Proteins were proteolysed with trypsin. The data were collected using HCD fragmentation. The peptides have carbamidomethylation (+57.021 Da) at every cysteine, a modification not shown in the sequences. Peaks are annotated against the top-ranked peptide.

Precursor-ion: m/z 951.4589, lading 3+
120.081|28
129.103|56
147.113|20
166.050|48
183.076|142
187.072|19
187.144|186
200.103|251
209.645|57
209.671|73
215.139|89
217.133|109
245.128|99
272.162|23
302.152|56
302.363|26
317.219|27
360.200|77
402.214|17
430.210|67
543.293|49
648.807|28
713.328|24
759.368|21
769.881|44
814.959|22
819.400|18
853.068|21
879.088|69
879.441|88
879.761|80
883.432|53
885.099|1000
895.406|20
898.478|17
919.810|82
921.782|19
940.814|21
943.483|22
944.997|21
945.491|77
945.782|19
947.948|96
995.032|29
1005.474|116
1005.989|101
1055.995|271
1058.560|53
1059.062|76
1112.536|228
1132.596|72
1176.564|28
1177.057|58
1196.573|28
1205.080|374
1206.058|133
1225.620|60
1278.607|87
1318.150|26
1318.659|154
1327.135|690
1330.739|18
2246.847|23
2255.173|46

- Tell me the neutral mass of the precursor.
  Take the m/z, subtract 1.00728, multiply what remains by 3, and you get 2851.355 Da.

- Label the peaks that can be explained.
  imm(F) 120.08
b2-NH3 183.08
int GE 187.07
int LT-CO 187.14
b2 200.10
int LT 215.14
int PF-CO 217.13
int PF 245.13
int PFG 302.15
y3 360.20
int QPFG 430.21
int PFGQL 543.29
y11++ 648.81
y12++ 713.33
y13++ 769.88
y14++ 819.40
y15++ 883.43
parent-NH3+++ 945.78
y16++ 947.95
y17++ 1005.47
y18++ 1056.00
y19++ 1112.54
y20++ 1176.56
y20++ isotope 1177.06
y21-NH3++ 1196.57
y21++ 1205.08
y22++ 1278.61
y23++ 1327.14

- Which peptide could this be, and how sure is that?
  AQPFGQLTDEQVIENAGEFFRDQGR - confident

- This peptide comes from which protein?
  Epithelial discoidin domain-containing receptor 1 (DDR1, Q08345), residues 842 to 866.

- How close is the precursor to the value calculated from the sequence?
  Expected m/z 951.4581; deviation +0.8 ppm.

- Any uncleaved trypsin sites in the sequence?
  Uncut after R21; total 1.

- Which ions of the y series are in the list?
  y3, y11, y12, y13, y14, y15, y16, y17, y18, y19, y20, y21, y22 and y23.